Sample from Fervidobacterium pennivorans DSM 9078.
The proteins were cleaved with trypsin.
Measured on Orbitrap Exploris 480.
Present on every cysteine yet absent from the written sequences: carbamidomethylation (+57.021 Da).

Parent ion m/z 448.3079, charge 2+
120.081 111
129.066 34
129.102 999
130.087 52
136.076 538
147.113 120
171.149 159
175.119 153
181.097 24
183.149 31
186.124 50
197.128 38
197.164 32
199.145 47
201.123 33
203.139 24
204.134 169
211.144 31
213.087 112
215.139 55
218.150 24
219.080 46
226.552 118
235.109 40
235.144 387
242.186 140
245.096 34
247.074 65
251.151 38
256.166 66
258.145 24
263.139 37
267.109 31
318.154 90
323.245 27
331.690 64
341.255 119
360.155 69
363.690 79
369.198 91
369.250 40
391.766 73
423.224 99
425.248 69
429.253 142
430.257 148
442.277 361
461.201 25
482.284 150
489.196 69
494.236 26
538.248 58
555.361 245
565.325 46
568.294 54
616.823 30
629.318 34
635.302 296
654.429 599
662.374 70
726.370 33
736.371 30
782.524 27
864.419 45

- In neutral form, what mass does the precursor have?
  Evaluating 2 × (m/z − 1.00728) gives 894.601 Da.

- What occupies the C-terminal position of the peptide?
  Arginine, i.e. R.

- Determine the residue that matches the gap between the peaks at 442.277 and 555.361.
  The observed gap, 113.084, agrees with the residue mass of leucine or isoleucine (L/I), 113.084.

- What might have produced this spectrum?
  LKVIPLGR - 99%

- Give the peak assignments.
  y1 (175.119) | b2 (242.186) | b3-18 (323.245) | b3 (341.255) | y7^2 (391.766) | y4-17 (425.248) | y4 (442.277) | y5 (555.361) | y6 (654.429) | y7 (782.524)

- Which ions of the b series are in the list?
  b2 and b3.

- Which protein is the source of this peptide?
  Glucose-1-phosphate thymidylyltransferase (Ferpe_1103, H9UCG4), residues 231 to 238; the same sequence is also encoded elsewhere (other genes: 1).